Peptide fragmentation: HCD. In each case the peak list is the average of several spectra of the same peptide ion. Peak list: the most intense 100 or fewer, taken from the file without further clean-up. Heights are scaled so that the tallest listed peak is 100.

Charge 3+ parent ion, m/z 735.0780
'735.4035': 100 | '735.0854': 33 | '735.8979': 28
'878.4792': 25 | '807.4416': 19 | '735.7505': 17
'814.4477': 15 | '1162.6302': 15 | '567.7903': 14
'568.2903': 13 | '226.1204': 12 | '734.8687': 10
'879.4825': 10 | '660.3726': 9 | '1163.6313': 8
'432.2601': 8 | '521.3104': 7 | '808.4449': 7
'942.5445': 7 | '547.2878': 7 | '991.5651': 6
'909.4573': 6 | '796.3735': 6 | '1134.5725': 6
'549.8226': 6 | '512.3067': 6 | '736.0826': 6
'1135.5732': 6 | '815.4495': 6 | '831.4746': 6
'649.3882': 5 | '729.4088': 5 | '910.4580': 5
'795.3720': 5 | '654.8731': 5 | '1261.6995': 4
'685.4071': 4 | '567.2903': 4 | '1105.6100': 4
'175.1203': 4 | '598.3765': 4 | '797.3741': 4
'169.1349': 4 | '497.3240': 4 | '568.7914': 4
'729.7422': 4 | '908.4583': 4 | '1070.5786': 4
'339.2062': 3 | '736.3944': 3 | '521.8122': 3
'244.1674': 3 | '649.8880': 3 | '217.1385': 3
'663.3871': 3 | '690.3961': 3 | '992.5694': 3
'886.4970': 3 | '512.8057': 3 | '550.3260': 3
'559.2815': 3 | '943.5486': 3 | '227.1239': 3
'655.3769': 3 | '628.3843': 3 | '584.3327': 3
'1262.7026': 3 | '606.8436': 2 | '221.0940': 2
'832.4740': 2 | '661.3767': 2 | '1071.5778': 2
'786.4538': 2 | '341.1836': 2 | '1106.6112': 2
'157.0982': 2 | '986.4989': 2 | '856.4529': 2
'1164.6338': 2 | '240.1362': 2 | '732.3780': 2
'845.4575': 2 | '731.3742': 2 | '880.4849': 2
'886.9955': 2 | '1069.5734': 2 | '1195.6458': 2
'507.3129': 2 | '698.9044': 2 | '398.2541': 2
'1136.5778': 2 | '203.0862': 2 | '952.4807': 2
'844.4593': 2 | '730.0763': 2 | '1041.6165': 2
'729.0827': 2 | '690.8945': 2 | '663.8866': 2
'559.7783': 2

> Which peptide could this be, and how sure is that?
RLQVTSEKVGNLAFLDVTGR - confident, 99%

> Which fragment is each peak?
m/z 157.0982: internal VG
m/z 175.1203: y1
m/z 398.2541: b3
m/z 432.2601: y4
m/z 497.3240: b4
m/z 512.3067: b9-H2O 2+
m/z 512.8057: b9-H2O 2+ iso1
m/z 521.3104: b9 2+
m/z 521.8122: b9 2+ iso1
m/z 547.2878: y5
m/z 549.8226: b10 2+
m/z 550.3260: b10 2+ iso1
m/z 598.3765: b5
m/z 606.8436: b11 2+
m/z 654.8731: b12-NH3 2+
m/z 655.3769: b12-NH3 2+ iso1
m/z 660.3726: y6
m/z 661.3767: y6 iso1
m/z 663.3871: b12 2+
m/z 663.8866: b12 2+ iso1
m/z 685.4071: b6
m/z 690.3961: b13-NH3 2+
m/z 690.8945: b13-NH3 2+ iso1
m/z 698.9044: b13 2+
m/z 729.0827: prec-H2O 3+
m/z 729.4088: prec-NH3 3+
m/z 729.7422: prec-NH3 3+ iso1
m/z 730.0763: prec-NH3 3+ iso2
m/z 735.0854: prec 3+
m/z 786.4538: a7
m/z 807.4416: y7
m/z 808.4449: y7 iso1
m/z 814.4477: b7
m/z 815.4495: b7 iso1
m/z 845.4575: y16-NH3 2+
m/z 878.4792: y8
m/z 879.4825: y8 iso1
m/z 880.4849: y8 iso2
m/z 886.4970: b16 2+
m/z 886.9955: b16 2+ iso1
m/z 942.5445: b8
m/z 943.5486: b8 iso1
m/z 991.5651: y9
m/z 992.5694: y9 iso1
m/z 1041.6165: b9
m/z 1105.6100: y10
m/z 1106.6112: y10 iso1
m/z 1162.6302: y11
m/z 1163.6313: y11 iso1
m/z 1164.6338: y11 iso2
m/z 1195.6458: b11-NH3
m/z 1261.6995: y12
m/z 1262.7026: y12 iso1

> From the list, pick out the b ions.
b3, b4, b5, b6, b7, b8, b9, b10, b11, b12, b13 and b16.

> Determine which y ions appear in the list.
y1, y4, y5, y6, y7, y8, y9, y10, y11 and y12.